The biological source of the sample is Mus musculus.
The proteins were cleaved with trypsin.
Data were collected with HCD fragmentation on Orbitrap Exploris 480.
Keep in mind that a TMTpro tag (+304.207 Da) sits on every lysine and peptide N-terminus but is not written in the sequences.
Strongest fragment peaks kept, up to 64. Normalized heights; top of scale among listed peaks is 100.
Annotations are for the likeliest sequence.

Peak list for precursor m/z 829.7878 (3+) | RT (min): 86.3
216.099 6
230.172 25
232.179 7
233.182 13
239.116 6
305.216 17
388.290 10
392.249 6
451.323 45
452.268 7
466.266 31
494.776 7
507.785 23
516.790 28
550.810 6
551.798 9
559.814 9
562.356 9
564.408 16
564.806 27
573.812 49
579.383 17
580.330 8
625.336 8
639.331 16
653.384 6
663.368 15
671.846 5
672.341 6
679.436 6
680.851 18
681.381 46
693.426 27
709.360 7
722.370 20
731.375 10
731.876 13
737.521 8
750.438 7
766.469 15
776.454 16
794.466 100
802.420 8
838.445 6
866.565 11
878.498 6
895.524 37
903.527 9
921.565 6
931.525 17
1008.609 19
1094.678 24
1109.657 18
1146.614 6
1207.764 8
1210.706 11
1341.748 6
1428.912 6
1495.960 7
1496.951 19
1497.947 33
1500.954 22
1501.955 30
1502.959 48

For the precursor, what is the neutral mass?
2486.342 Da, the result of (m/z minus 1.00728) times 3.

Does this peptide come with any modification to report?
No, nothing to report.

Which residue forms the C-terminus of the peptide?
Lysine [K].

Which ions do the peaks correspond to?
451.32 y_1 +K | 579.38 y_2 +Q | 693.43 y_3 +N | 895.52 y_5 +TT | 1008.61 y_6 +L | 1109.66 y_7 +T | 1210.71 y_8 +T | 1341.75 y_9 +M | 392.25 b_1 +S | 580.33 b_3 +TS | 681.38 b_4 +T | 794.47 b_5 +L | 931.53 b_6 +H | 466.27 b_6^2+ | 516.79 b_7^2+ +T | 1146.61 b_8 +N | 573.81 b_8^2+ | 639.33 b_9^2+ +M | 562.36 y_2-17 | 878.50 y_5-17 | 663.37 b_4-18 | 776.45 b_5-18 | 507.79 b_7-18^2+ | 564.81 b_8-18^2+ | 680.85 b_10-18^2+ | 731.38 b_11-18^2+ | 838.45 b_13-18^2+ | 653.38 a_4 | 766.47 a_5 | 903.53 a_6 | 216.10 internal TN | 239.12 internal HT | 305.22 tag ion | 731.88 b_11-18^2+ isotope

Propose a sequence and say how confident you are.
STSTLHTNMTTLTTNQK [0.99]

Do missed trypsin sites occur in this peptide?
Zero.